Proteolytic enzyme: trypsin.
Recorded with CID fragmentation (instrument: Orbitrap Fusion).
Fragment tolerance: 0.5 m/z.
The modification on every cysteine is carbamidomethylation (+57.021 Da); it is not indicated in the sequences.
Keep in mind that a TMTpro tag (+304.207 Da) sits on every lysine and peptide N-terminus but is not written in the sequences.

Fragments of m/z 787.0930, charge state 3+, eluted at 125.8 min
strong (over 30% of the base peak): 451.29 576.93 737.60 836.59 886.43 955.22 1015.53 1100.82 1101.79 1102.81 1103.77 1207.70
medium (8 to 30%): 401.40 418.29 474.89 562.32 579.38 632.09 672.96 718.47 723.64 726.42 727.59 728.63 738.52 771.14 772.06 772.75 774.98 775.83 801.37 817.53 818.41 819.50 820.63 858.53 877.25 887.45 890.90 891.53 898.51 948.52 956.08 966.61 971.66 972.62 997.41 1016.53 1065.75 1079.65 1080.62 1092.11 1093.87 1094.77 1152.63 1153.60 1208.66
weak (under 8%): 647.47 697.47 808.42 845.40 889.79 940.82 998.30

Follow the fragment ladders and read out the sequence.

For the precursor at m/z 787.0930 in charge state 3+, the neutral mass is 2358.257 Da.

y ions read from the C-terminal end; the starting point is water plus a proton (19.018):
y1 451.29: +432.27 = K(+304.21)
y2 579.38: +128.09 = Q
y3 726.42: +147.04 = F
y4 886.43: +160.01 = C(+57.02)
y5 1015.53: +129.10 = E
y6 1152.63: +137.10 = H
Whole peptide (MH+) minus the last y ion: 1206.63 = a gap that this step does not resolve

In the b series, reading runs from the N-terminus and begins at a proton (1.007):
b1 418.29: +417.28 = L/I with the terminal +304.21
b(n) 647.47: +229.18 = a gap consistent with D + N, or Q + T
b(n) 718.47: +71.00 = A
b(n) 819.50: +101.03 = T
b(n) 966.61: +147.11 = F
b(n) 1079.65: +113.04 = L/I
b(n) 1207.70: +128.05 = Q

That gives L[gap 229.18]ATFLQHECFQK; these steps do not settle the rest. Each L may be isoleucine.

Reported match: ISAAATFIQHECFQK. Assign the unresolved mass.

SAA weighs 229.106, for the gap of 229.18.
The whole peptide comes to 2358.265 Da, against 2358.257 measured.

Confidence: 0.99
Identified fragments: y1 +K at 451.29, y2 +Q at 579.38, y3 +F at 726.42, y4 +C at 886.43, y5 +E at 1015.53, y6 +H at 1152.63, y6++ at 576.93, y8++ +IQ at 697.47, y9++ +F at 771.14, y14++ at 971.66, b1 +I at 418.29, b4 +SAA at 647.47, b5 +A at 718.47, b6 +T at 819.50, b7 +F at 966.61, b8 +I at 1079.65, b9 +Q at 1207.70, b10++ +H at 672.96, b11++ +E at 737.60, b12++ +C at 817.53, b13++ +F at 890.90, b14++ +Q at 955.22, y2-NH3 at 562.32, b7-H2O at 948.52, b7-H2O++ at 474.89, b12-H2O++ at 808.42, y3 isotope at 727.59, y4 isotope at 887.45, y5 isotope at 1016.53, b8 isotope at 1080.62, y6 isotope at 1153.60, b9 isotope at 1208.66